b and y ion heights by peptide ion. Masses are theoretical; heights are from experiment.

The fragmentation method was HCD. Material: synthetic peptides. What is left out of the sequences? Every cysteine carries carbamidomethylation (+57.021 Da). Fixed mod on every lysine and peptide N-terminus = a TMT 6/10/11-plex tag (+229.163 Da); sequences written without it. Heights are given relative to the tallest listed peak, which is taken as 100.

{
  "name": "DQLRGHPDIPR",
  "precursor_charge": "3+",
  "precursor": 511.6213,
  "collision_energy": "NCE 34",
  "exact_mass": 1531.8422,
  "peak_mz": [574.804,385.256,175.119,594.833,345.197,597.336,468.764,631.346,272.172,299.171,371.724,530.804,679.873,791.416,396.212,473.256,1060.601],
  "y": [100,45,17,13,11,11,9,9,6,6,6,4,4,4,2,2,2],
  "assignment": ["b8++","y3+","y1+","y10++","b1+","y5+","b6++","b9++","y2+","y5++","b4++","y9++","b10++","y7+","y7++","b2+","y9+"]
}

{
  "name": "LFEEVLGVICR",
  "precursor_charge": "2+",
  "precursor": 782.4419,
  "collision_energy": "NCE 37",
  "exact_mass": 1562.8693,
  "peak_mz": [1221.630,343.254,1017.582,847.476,748.408,175.119,1116.650,945.519,816.476,1074.561,490.323,619.365,960.560,604.324,717.408,1229.734,448.234,335.150,547.302],
  "y": [100,86,63,59,57,53,48,39,37,37,33,31,30,23,19,18,12,10,6],
  "assignment": ["y10+","b1+","b7+","b5+","b4+","y1+","b8+","y8+","y7+","y9+","b2+","b3+","b6+","y5+","y6+","b9+","y3+","y2+","y4+"]
}

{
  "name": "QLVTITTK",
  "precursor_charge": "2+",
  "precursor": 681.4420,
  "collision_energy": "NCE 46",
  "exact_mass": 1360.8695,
  "peak_mz": [358.229,471.313,570.381,376.276,671.429,578.371,477.323,792.503,691.455,784.513,891.571,885.561,1004.655],
  "y": [100,56,28,24,19,18,15,9,6,2,2,1,1],
  "assignment": ["b1+","b2+","b3+","y1+","b4+","y3+","y2+","y5+","y4+","b5+","y6+","b6+","y7+"]
}

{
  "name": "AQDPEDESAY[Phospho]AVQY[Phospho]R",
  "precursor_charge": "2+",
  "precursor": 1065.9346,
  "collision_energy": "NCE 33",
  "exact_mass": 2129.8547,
  "peak_mz": [544.293,1587.576,885.415,301.207,429.266,175.119,1014.458,546.207,1117.411,418.149,1246.454,716.313,770.388,645.276,1172.527,1585.662,959.342,1030.380,1101.490,1361.481,1415.557,1486.594,1702.603],
  "y": [100,21,18,11,9,7,7,6,6,5,5,4,4,3,3,3,2,2,2,2,2,2,2],
  "assignment": ["b3+","y12+","b6+","b1+","b2+","y1+","b7+","y3+","y8+","y2+","y9+","y5+","b5+","y4+","b9+","b12+","y6+","y7+","b8+","y10+","b10+","b11+","y13+"]
}

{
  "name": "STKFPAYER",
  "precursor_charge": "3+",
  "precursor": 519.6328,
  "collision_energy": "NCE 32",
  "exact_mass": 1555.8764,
  "peak_mz": [691.890,545.837,175.119,627.368,461.792,635.315,388.258,620.848,782.383,317.202,510.318,538.262,570.324,304.162,418.250,467.225,318.161,922.576,775.508],
  "y": [100,91,62,58,48,25,19,17,9,6,6,5,5,3,3,3,2,2,1],
  "assignment": ["b8++","b6++","y1+","b7++","b4++","y5+","b3++","y8++","y6+","b1+","b5++","y4+","y7++","y2+","b2+","y3+","y5++","b4+","b3+"]
}

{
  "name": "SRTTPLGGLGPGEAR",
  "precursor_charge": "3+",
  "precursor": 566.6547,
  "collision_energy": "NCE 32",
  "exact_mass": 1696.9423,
  "peak_mz": [726.904,246.156,585.346,586.294,556.835,813.421,175.119,662.383,529.273,762.423,443.271,500.293,265.140,338.203,756.400,293.651,471.782,1023.558,512.283,237.155,287.679,432.220,699.378,926.505,999.578,1169.684,675.399,885.536,1112.662,1124.606,386.729,633.872,691.381,942.557],
  "y": [100,77,35,29,21,21,16,16,15,14,13,11,8,8,7,6,6,6,5,4,4,4,4,4,3,3,2,2,2,2,1,1,1,1],
  "assignment": ["b13++","y2+","b10++","y6+","b9++","y9+","y1+","b12++","y5+","b14++","b6++","b8++","y5++","b4++","y8+","y6++","b7++","y11+","y11++","b2++","b3++","y4+","y7+","y10+","b8+","b10+","b4+","b6+","b9+","y12+","b5++","b11++","y14++","b7+"]
}

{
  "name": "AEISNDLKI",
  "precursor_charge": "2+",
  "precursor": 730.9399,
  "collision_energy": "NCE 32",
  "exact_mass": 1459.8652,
  "peak_mz": [665.393,859.436,602.444,430.250,918.546,301.207,543.334,489.360,1160.672,972.520,1031.630,630.366,831.514,717.471,744.409],
  "y": [100,99,97,77,46,41,34,33,22,21,21,19,17,11,9],
  "assignment": ["b8++","b6+","y3+","b2+","y6+","b1+","b3+","y2+","y8+","b7+","y7+","b4+","y5+","y4+","b5+"]
}

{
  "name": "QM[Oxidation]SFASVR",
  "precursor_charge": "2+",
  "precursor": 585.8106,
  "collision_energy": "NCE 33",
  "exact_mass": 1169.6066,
  "peak_mz": [175.119,358.229,897.434,579.325,666.357,810.402,739.365,592.296,996.502,274.187,813.392,361.219],
  "y": [100,38,18,17,14,14,10,9,9,7,6,3],
  "assignment": ["y1+","b1+","b6+","y5+","y6+","b5+","b4+","b3+","b7+","y2+","y7+","y3+"]
}

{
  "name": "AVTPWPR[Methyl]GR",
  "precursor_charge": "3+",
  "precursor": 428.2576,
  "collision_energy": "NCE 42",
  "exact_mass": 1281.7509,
  "peak_mz": [501.323,400.276,301.207,175.119,232.140,391.725,499.310,782.442,250.159,442.248,491.783,784.456,685.389,883.490],
  "y": [100,72,47,20,14,13,8,7,5,4,3,3,2,2],
  "assignment": ["b3+","b2+","b1+","y1+","y2+","y6++","y4+","y6+","y4++","y7++","y8++","b5+","y5+","y7+"]
}

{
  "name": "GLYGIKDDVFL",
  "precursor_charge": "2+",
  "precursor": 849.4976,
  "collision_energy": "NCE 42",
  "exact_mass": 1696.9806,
  "peak_mz": [660.882,287.192,400.276,620.361,563.339,603.368,733.445,965.551,710.416,545.855,1135.656,279.170,1298.719,783.950,1078.635,1320.756],
  "y": [100,44,41,40,24,22,16,7,6,5,5,3,3,2,1,1],
  "assignment": ["b8++","b1+","b2+","b4+","b3+","b7++","b5+","y6+","b9++","b6++","y8+","y2+","y9+","b10++","y7+","b8+"]
}

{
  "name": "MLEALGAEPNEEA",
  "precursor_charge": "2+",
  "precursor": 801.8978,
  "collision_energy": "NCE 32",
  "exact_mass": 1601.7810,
  "peak_mz": [1044.560,559.236,915.517,787.459,674.374,844.480,603.337,474.295,361.211,219.098,348.140,462.183,688.278,1255.655,1384.698],
  "y": [100,54,43,34,32,29,20,9,7,3,3,3,2,2,2],
  "assignment": ["b8+","y5+","b7+","b5+","b4+","b6+","b3+","b2+","b1+","y2+","y3+","y4+","y6+","b10+","b11+"]
}

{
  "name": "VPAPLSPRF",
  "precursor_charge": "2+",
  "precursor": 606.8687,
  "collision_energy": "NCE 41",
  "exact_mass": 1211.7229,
  "peak_mz": [884.499,329.239,497.328,716.409,419.240,506.272,707.465,787.446,794.497,619.356,166.086,358.708,426.291,524.329,594.381],
  "y": [100,50,27,15,10,7,7,7,6,5,3,3,2,2,2],
  "assignment": ["y8+","b1+","b3+","y6+","y3+","y4+","b5+","y7+","b6+","y5+","y1+","y6++","b2+","b8++","b4+"]
}

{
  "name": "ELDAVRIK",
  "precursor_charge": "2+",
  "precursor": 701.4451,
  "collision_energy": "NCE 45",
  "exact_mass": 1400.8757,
  "peak_mz": [376.276,587.324,359.213,815.566,658.361,489.360,408.287,472.297,757.429,913.530,1026.615,1043.677,930.593],
  "y": [100,59,35,30,25,21,16,15,12,8,7,7,4],
  "assignment": ["y1+","b3+","b1+","y5+","b4+","y2+","y5++","b2+","b5+","b6+","b7+","y7+","y6+"]
}